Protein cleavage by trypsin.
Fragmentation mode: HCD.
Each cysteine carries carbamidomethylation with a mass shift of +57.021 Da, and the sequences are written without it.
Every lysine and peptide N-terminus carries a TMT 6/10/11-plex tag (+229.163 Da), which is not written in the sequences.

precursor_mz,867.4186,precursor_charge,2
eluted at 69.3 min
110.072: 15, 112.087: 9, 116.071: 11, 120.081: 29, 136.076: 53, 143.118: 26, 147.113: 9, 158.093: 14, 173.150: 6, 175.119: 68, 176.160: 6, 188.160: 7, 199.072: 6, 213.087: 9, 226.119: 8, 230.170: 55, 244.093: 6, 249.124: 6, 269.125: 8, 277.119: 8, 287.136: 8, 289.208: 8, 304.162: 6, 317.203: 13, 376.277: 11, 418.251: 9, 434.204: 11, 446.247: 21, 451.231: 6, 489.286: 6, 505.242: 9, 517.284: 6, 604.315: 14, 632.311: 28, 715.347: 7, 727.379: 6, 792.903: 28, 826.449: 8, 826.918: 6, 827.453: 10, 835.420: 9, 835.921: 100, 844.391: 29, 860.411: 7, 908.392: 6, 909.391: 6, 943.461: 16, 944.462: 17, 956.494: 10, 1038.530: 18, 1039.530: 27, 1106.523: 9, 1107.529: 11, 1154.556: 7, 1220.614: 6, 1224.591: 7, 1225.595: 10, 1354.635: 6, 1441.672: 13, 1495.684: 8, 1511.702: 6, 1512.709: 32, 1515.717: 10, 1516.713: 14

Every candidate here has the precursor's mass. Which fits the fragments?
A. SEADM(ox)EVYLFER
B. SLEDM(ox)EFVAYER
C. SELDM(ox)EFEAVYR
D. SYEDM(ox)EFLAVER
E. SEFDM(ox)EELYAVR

Candidate A.

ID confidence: secure
Assignments:
mz,ion
175.12,y_1
304.16,y_2
451.23,y_3
727.38,y_5
826.45,y_6
317.20,b_1
446.25,b_2
517.28,b_3
632.31,b_4
908.39,b_6
158.09,y_1-17
287.14,y_2-17
434.20,y_3-17
1038.53,y_8-64
1224.59,y_10-64
715.35,b_5-64
844.39,b_6-64
943.46,b_7-64
1106.52,b_8-64
289.21,a_1
418.25,a_2
489.29,a_3
604.32,a_4
835.42,parent-64^2
112.09,imm(R-17)
120.08,imm(F)
136.08,imm(Y)
230.17,intact tag
909.39,b_6+i
944.46,b_7-64+i
1107.53,b_8-64+i
1225.60,y_10-64+i